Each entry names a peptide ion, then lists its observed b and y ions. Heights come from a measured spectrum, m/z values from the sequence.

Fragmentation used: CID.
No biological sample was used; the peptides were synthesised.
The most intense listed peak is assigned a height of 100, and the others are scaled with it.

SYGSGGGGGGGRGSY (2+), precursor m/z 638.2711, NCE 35
(182.081 2) y1, (251.103 15) b2, (269.113 3) y2, (308.124 10) b3, (326.135 4) y3, (355.664 1) y8²⁺, (384.175 2) y9²⁺, (395.156 7) b4, (412.686 3) y10²⁺, (441.197 8) y11²⁺
(452.178 7) b5, (475.707 10) b12²⁺, (482.236 6) y4, (484.713 10) y12²⁺, (504.218 42) b13²⁺, (509.199 4) b6, (513.223 100) y13²⁺, (539.257 24) y5, (547.734 33) b14²⁺, (566.221 7) b7
(594.755 14) y14²⁺, (596.279 20) y6, (623.242 6) b8, (653.300 24) y7, (680.263 2) b9, (710.322 30) y8, (737.285 3) b10, (767.343 41) y9, (794.306 2) b11, (824.365 40) y10
(881.386 61) y11, (950.407 16) b12, (968.418 25) y12, (1007.429 13) b13, (1025.439 69) y13, (1094.461 3) b14

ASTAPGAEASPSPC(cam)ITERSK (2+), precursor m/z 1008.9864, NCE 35
(390.246 2) y3, (620.336 6) y5, (666.832 3) y12²⁺, (685.315 1) b8, (731.354 1) y13²⁺, (733.420 2) y6, (756.352 1) b9, (766.872 2) y14²⁺, (795.383 2) y15²⁺, (843.909 100) y16²⁺
(879.428 9) y17²⁺, (929.952 10) y18²⁺, (935.934 2) b19²⁺, (973.468 4) y19²⁺, (990.504 20) y8, (1077.536 3) y9, (1174.589 45) y10, (1261.620 23) y11, (1332.658 18) y12, (1397.637 2) b15
(1461.700 8) y13, (1532.737 2) y14, (1589.759 3) y15, (1627.727 1) b17, (1686.812 19) y16

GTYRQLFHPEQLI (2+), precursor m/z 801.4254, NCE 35
(373.245 2) y3, (478.241 1) b4, (502.287 3) y4, (599.340 39) y5, (606.299 2) b5, (615.307 13) b10²⁺, (679.336 33) b11²⁺, (719.383 10) b6, (722.391 19) y11²⁺, (736.399 92) y6
(772.915 6) y12²⁺, (866.452 29) b7, (883.467 4) y7, (996.551 2) y8, (1003.511 100) b8, (1100.564 2) b9, (1229.606 6) b10

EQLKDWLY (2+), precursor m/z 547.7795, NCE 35
(182.081 100) y1, (258.108 7) b2, (295.165 22) y2, (371.193 4) b3, (457.243 31) b7²⁺, (481.245 20) y3, (596.271 16) y4, (724.366 27) y5, (800.394 7) b6, (837.451 22) y6
(913.478 47) b7

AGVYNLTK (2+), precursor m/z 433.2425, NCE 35
(129.066 3) b2, (147.113 4) y1, (228.134 17) b3, (248.160 9) y2, (361.245 5) y3, (369.213 53) y6²⁺, (391.198 4) b4, (397.724 6) y7²⁺, (475.287 17) y4, (505.241 2) b5
(618.325 4) b6, (638.351 100) y5, (719.372 5) b7, (737.419 24) y6, (794.441 13) y7

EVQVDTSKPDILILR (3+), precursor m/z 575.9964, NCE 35
(175.119 1) y1, (201.147 3) y3²⁺, (229.118 3) b2, (257.689 2) y4²⁺, (288.203 3) y2, (314.231 1) y5²⁺, (357.177 3) b3, (401.287 13) y3, (420.271 28) y7²⁺, (444.227 2) b8²⁺
(456.245 3) b4, (484.319 21) y8²⁺, (492.753 2) b9²⁺, (514.371 12) y4, (527.835 16) y9²⁺, (550.267 6) b10²⁺, (606.809 2) b11²⁺, (627.455 13) y5, (635.872 100) y11²⁺, (663.351 2) b12²⁺
(672.320 2) b6, (685.406 46) y12²⁺, (742.482 7) y6, (749.435 85) y13²⁺, (759.352 1) b7, (776.435 2) b14²⁺, (798.970 2) y14²⁺, (839.535 18) y7, (887.447 2) b8